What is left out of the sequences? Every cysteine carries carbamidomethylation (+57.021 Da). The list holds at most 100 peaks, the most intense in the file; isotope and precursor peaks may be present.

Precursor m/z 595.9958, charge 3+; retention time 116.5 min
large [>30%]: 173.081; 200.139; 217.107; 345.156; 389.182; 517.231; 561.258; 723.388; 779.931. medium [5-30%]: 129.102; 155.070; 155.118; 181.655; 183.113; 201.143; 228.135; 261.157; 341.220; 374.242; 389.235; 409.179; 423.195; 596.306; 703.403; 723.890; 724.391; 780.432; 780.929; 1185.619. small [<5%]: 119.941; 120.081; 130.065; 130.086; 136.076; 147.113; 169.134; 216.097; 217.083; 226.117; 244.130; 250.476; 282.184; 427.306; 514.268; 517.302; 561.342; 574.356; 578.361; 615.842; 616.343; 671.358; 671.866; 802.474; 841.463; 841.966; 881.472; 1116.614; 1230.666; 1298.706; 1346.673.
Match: NLLSQNADKVETVINK
Assignment confidence: confident, 99%
Calculated monoisotopic mass: 1784.9632 Da; Mass error: +1.3 ppm; Share of listed intensity explained: 37%; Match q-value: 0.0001; Protein: Antitoxin Rv0909 (Rv0909, P9WJ07); Position in protein: 9-24; Species: Mycobacterium tuberculosis; Precursor neutral mass: 1784.966 Da
Matched peaks:
129.102  y1-H2O
130.086  y1-NH3
147.113  y1
200.139  a2
201.143  a2 M+1
228.135  b2
244.130  y2-NH3
261.157  y2
341.220  b3
374.242  y3
574.356  y5
615.842  y11++
616.343  y11++ M+1
671.358  y12-NH3++
703.403  y6
723.388  y13++
723.890  y13++ M+1
724.391  y13++ M+2
779.931  y14++
780.432  y14++ M+1
780.929  y14++ M+2
802.474  y7
1116.614  y10
1230.666  y11

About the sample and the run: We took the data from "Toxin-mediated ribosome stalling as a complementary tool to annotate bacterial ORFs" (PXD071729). The sample was taken from Mycobacterium tuberculosis H37Rv. Digestion enzyme: trypsin. Instrument used: Orbitrap Eclipse.